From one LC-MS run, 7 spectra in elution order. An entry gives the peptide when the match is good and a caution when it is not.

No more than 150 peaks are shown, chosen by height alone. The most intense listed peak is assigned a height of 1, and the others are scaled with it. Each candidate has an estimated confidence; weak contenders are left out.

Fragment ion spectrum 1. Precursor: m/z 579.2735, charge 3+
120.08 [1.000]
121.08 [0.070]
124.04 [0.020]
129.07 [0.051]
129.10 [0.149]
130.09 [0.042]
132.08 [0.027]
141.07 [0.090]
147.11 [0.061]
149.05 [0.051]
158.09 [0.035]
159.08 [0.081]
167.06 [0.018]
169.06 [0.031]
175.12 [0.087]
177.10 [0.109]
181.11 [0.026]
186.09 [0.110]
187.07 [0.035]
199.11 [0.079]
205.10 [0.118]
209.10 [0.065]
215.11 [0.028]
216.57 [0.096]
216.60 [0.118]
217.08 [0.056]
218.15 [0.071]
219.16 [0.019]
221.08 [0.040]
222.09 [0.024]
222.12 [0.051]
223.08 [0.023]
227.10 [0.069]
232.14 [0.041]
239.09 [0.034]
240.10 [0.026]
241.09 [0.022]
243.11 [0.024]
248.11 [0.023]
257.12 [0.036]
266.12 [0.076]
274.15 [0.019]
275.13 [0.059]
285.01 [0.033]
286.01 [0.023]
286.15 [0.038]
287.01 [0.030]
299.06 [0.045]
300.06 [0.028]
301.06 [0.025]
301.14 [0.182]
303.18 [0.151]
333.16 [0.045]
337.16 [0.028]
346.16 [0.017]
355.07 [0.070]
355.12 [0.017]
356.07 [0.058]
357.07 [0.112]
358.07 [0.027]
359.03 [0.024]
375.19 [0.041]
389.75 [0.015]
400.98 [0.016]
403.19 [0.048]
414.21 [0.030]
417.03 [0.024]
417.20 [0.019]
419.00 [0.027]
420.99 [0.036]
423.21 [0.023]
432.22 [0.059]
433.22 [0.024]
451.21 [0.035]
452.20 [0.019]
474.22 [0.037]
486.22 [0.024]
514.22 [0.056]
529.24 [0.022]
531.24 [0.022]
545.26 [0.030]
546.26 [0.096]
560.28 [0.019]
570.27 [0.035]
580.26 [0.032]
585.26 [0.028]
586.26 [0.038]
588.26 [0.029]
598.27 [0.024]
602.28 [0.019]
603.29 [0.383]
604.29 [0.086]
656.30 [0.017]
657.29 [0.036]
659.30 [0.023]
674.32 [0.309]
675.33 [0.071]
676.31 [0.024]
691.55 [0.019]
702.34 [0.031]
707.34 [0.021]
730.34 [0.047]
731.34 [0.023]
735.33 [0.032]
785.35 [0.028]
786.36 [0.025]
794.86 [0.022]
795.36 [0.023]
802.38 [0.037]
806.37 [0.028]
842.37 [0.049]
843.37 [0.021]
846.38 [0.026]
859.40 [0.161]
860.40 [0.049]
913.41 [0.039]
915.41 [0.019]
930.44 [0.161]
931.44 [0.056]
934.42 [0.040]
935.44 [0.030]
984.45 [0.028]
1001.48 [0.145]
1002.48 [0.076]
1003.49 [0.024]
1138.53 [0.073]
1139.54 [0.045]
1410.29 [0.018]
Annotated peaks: no assignments
Leading candidate: no confident match

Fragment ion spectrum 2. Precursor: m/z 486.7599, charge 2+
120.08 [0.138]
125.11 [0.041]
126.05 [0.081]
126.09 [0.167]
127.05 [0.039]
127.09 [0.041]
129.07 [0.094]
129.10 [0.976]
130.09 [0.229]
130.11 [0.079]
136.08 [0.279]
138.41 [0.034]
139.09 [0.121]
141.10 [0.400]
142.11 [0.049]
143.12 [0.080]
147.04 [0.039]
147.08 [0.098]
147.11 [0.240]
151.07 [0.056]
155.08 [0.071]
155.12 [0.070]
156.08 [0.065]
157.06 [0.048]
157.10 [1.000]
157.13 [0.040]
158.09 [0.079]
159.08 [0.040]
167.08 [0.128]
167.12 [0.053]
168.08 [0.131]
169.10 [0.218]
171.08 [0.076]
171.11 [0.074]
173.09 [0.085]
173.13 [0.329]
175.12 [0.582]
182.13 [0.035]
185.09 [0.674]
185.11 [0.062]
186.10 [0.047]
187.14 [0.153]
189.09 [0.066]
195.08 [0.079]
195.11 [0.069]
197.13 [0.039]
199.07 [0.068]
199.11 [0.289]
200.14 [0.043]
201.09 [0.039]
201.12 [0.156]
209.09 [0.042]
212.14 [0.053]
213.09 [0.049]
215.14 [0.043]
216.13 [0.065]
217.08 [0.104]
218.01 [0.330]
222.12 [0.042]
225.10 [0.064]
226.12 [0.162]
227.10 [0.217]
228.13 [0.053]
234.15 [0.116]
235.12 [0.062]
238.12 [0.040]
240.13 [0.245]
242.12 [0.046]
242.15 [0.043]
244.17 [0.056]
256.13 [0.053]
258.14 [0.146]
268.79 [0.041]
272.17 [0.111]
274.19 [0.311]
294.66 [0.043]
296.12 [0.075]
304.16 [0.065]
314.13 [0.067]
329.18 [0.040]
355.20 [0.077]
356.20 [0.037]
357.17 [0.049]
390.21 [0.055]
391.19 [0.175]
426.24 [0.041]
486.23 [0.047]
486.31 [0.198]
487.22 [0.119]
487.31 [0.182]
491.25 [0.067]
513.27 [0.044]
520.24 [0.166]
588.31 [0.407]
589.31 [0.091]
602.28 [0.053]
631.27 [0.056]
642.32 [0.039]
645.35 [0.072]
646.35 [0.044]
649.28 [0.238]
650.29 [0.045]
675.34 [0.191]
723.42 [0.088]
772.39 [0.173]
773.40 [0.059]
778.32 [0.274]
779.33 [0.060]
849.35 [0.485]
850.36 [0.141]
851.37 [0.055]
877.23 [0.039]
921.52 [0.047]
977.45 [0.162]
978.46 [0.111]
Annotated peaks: 175.12 (y1) | 588.31 (y5) | 173.13 (a2) | 675.34 (y6) | 772.39 (y7) | 201.12 (b2) | 589.31 (y5 iso1) | 158.09 (y1-NH3) | 491.25 (y4) | 773.40 (y7 iso1) | 390.21 (y3) | 294.66 (y5^2)
Leading candidate: LSPSPTSQR, 85%
PTMs: none; Precursor error: +1.7 ppm; Matched intensity: 15%; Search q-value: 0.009; Order not fixed by the main ion series: L1-S2, S7-Q8
Looks chimeric with: APSPEKAEEESER/3 at m/z 486.90, with 169.10 (b2) | 256.13 (b3) | 304.16 (y2) | 391.19 (y3) | 520.24 (y4) | 649.28 (y5) | 778.32 (y6) | 849.35 (y7) | 977.45 (y8)

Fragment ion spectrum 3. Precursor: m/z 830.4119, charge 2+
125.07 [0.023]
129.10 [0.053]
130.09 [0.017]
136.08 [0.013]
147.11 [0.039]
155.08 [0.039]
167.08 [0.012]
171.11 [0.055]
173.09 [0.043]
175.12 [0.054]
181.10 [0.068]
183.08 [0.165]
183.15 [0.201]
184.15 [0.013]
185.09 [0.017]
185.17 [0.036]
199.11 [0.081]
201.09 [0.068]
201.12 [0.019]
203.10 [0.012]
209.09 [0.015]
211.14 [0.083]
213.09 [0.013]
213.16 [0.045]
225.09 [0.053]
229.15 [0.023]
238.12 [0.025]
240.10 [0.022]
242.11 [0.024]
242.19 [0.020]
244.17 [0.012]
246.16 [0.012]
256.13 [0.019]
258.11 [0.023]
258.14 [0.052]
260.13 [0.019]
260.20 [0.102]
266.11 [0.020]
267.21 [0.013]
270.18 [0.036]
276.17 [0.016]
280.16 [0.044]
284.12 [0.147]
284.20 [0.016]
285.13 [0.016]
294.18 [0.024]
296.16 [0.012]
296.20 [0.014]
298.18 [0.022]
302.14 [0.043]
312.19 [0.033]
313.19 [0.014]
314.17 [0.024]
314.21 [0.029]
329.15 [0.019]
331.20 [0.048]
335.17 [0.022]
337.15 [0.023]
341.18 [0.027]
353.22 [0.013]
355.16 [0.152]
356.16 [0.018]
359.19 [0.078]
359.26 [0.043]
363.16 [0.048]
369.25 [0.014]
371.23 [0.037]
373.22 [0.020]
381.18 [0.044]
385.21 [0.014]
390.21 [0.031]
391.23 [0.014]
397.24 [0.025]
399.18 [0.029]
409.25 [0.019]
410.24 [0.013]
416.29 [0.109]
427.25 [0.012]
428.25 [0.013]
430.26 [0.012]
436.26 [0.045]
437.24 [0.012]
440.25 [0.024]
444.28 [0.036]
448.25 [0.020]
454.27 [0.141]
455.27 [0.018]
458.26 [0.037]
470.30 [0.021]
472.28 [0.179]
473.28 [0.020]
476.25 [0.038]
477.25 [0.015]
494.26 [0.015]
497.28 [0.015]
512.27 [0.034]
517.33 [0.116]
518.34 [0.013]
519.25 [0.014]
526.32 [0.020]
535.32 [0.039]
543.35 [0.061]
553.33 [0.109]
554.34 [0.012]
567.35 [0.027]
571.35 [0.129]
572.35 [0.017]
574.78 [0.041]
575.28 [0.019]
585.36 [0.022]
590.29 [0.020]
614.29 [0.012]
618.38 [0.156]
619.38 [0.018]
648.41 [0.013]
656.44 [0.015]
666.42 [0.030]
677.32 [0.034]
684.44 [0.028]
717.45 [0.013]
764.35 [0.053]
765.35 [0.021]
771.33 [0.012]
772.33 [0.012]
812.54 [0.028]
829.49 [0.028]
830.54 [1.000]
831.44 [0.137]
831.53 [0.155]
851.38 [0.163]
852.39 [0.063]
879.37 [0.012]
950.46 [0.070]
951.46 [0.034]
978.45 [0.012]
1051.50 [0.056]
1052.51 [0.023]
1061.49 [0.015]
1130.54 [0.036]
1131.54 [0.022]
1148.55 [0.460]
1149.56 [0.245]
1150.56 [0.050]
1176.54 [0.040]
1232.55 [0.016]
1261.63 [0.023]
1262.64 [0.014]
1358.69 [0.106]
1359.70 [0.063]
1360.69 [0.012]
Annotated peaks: no assignments
Leading candidate: unknown

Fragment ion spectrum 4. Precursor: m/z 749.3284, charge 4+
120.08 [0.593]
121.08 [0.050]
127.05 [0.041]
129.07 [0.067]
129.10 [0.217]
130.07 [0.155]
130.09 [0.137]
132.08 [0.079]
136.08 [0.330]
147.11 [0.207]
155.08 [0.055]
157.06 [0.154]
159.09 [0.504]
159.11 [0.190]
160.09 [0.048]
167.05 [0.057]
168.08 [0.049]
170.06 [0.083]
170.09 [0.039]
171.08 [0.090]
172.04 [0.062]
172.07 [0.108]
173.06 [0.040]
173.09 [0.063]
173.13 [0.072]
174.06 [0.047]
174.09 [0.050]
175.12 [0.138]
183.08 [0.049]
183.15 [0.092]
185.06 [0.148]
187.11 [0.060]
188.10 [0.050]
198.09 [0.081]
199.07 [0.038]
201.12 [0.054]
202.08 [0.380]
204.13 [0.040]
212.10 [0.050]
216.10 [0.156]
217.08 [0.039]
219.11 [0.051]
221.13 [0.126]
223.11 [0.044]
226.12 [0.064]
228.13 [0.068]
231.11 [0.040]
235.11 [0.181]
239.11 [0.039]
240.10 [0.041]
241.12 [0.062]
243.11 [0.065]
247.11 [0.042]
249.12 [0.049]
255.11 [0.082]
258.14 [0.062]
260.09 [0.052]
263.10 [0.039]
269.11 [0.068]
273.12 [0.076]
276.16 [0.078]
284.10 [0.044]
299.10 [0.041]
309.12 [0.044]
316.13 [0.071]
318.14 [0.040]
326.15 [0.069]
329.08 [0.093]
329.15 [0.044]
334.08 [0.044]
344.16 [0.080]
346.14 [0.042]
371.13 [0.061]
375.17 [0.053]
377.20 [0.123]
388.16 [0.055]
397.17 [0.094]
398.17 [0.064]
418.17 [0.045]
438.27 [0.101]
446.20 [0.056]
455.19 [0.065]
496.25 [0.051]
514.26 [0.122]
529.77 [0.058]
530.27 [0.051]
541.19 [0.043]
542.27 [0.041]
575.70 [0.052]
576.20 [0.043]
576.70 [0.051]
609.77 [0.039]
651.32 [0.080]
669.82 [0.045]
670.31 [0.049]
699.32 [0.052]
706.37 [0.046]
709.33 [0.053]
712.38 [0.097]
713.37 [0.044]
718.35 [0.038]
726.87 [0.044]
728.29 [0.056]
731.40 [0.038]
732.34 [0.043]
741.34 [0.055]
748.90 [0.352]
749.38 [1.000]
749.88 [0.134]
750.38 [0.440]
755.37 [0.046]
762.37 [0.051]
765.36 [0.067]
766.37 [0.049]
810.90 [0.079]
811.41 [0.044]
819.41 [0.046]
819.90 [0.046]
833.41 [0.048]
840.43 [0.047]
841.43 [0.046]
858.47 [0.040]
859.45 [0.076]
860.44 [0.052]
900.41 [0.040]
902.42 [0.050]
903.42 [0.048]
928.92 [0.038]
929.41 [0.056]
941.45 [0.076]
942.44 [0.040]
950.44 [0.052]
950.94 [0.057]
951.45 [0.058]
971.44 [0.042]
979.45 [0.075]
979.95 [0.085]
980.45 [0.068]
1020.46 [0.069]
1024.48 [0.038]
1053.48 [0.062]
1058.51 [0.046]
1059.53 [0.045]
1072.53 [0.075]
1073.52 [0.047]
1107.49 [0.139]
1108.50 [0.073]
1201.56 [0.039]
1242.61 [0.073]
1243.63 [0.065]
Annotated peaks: no assignments
Leading candidate: no reliable match

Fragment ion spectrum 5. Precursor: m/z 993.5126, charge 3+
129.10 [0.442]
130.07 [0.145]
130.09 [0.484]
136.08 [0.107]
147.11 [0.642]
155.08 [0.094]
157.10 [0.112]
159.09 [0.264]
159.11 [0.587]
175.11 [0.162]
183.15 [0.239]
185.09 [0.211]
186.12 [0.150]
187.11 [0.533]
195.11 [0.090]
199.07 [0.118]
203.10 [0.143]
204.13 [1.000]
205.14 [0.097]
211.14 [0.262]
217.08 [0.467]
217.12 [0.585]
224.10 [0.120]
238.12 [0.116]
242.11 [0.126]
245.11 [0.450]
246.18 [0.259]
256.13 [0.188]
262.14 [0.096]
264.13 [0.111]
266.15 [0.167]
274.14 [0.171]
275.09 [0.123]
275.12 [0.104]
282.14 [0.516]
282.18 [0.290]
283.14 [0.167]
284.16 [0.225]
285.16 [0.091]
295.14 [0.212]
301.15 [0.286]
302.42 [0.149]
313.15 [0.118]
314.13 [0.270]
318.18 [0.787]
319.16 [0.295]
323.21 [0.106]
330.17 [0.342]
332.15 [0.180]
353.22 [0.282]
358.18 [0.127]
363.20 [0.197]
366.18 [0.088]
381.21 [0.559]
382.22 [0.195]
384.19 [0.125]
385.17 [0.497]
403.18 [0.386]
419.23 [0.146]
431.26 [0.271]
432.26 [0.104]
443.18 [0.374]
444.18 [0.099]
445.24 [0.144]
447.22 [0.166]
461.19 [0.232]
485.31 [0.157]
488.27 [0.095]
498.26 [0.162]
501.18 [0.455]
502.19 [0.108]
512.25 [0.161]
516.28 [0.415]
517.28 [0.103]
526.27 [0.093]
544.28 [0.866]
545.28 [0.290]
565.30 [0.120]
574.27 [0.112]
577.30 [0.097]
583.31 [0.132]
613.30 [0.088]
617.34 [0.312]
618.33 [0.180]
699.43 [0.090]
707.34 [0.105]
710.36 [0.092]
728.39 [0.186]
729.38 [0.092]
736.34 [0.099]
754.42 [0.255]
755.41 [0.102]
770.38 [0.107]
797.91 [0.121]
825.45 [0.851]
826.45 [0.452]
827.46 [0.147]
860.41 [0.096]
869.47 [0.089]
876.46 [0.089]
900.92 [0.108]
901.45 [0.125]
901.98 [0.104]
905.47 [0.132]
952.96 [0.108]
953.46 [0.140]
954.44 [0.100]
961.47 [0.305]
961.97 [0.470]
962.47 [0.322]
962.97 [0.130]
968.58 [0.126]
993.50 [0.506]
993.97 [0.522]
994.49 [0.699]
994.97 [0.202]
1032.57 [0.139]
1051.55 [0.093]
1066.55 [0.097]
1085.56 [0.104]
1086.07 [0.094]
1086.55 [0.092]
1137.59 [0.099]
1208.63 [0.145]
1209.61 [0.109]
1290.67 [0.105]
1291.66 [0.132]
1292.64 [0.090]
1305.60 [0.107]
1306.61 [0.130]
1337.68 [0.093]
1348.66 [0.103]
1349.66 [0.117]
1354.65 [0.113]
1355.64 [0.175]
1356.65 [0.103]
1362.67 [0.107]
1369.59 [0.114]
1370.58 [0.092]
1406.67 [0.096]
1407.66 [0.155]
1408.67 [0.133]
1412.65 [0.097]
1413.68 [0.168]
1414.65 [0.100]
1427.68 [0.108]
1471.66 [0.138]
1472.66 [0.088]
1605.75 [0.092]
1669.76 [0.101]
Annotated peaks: no assignments
Leading candidate: no peptide assigned

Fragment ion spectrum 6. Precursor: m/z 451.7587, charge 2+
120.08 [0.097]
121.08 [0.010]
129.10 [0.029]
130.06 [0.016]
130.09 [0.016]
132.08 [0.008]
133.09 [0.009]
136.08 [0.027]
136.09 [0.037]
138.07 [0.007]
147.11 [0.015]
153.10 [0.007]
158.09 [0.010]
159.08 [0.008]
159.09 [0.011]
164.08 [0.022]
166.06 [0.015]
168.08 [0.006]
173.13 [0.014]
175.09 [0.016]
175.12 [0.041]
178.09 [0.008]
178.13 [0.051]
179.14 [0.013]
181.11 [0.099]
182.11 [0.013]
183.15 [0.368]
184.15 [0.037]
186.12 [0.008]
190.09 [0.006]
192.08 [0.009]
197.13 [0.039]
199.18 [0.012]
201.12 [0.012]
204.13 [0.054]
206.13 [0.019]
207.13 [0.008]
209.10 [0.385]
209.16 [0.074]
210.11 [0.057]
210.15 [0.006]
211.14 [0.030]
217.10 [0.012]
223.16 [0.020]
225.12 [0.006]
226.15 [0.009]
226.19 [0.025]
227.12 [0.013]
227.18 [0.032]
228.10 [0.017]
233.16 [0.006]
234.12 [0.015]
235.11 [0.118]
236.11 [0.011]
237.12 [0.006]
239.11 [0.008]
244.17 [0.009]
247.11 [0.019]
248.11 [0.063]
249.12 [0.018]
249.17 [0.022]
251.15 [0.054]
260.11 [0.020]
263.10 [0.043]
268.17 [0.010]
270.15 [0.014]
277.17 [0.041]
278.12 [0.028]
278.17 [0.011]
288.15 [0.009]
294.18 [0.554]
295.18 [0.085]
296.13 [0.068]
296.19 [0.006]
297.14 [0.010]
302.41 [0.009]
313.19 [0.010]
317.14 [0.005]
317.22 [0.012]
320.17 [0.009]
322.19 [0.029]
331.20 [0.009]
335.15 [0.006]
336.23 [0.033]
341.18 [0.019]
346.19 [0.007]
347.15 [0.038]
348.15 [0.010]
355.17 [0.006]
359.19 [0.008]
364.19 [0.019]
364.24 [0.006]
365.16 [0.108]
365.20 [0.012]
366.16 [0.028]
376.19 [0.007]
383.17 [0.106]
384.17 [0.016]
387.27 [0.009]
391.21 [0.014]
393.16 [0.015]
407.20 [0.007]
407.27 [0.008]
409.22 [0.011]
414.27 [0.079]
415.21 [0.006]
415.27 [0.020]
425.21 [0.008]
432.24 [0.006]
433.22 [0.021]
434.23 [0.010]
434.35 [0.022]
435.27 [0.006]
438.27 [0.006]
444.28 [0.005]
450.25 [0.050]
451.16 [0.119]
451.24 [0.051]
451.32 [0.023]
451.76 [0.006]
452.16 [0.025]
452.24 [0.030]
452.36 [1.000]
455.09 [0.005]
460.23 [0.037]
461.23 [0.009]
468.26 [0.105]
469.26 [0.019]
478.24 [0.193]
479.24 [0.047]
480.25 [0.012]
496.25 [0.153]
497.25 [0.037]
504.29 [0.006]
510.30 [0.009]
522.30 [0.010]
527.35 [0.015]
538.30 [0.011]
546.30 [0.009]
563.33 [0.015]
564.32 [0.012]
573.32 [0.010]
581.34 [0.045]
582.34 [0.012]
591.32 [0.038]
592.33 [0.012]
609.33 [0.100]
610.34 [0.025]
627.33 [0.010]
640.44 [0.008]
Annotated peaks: 294.18 (y2) | 609.33 (b6) | 120.08 (immonium F) | 295.18 (y2 iso1) | 251.15 (b2) | 581.34 (a6) | 591.32 (b6-H2O) | 129.10 (y1-H2O) | 322.19 (HLA internal) | 610.34 (b6 iso1) | 223.16 (a2) | 130.09 (y1-NH3) | 147.11 (y1) | 270.15 (y5^2) | 582.34 (a6 iso1) | 592.33 (b6-H2O iso1) | 409.22 (HLAS internal) | 522.30 (b5) | 121.08 (immonium F iso1) | 359.19 (LASS internal) | 435.27 (b4) | 504.29 (b5-H2O) | 451.76 (p^2)
Leading candidate: LHLASSFK, 35%

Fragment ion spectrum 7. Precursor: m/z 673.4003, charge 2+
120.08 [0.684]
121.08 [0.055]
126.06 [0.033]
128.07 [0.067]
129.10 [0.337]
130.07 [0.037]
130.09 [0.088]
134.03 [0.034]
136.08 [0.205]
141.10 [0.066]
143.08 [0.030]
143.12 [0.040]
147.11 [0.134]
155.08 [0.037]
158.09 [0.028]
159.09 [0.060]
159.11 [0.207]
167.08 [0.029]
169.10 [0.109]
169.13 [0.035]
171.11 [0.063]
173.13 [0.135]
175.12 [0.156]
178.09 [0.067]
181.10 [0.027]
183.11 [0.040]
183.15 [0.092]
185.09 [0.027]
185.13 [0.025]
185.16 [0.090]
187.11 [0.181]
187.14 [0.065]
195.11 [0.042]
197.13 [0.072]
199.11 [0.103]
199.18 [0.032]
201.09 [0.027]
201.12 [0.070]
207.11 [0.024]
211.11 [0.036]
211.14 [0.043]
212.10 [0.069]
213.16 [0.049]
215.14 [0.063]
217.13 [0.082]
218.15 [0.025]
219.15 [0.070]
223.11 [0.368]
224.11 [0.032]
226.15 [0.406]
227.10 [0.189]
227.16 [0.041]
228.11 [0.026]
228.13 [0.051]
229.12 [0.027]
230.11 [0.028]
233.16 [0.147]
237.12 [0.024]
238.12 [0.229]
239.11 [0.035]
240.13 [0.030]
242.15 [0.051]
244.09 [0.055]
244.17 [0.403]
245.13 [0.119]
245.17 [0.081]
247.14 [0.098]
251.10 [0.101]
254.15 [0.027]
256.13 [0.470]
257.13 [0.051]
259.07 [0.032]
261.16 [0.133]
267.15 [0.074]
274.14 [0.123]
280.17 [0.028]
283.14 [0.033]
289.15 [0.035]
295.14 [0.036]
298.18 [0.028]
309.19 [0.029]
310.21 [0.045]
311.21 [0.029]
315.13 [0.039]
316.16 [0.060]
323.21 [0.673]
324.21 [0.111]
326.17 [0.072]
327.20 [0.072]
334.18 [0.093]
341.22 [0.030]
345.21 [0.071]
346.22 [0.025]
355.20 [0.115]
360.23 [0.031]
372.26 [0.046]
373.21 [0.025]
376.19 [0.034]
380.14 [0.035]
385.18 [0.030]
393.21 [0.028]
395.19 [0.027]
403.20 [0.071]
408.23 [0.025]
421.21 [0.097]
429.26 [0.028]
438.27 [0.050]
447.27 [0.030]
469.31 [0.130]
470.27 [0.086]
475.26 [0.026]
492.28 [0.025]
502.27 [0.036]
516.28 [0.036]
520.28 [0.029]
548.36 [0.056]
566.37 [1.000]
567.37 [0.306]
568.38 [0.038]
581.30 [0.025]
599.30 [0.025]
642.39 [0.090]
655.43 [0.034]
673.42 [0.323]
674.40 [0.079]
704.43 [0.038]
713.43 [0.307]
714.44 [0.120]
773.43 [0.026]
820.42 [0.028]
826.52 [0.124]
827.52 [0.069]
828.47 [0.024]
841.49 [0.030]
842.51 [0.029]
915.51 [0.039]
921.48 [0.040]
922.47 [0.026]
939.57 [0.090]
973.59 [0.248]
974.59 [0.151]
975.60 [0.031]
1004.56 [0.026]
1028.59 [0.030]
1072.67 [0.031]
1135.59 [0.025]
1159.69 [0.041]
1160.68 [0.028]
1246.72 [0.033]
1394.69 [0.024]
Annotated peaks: no assignments
Leading candidate: unassigned

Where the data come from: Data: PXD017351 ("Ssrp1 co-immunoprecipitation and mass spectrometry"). Sample species: Mus musculus. Anti-HA magnetic bead immunoprecipitation from cell lysates, SDS elution, SDS-PAGE, digestion and labelling; EASY-nLC 1200 coupled to Q Exactive HF-X; searched with Proteome Discoverer 2.2. Recorded for this sample: strain: E14 embryonic stem cells; material: cells; treatment: bait: 3HA-Ssrp1; extract: anti-HA immunoprecipitation. Proteins were digested with trypsin. For these spectra the fragmentation method was HCD.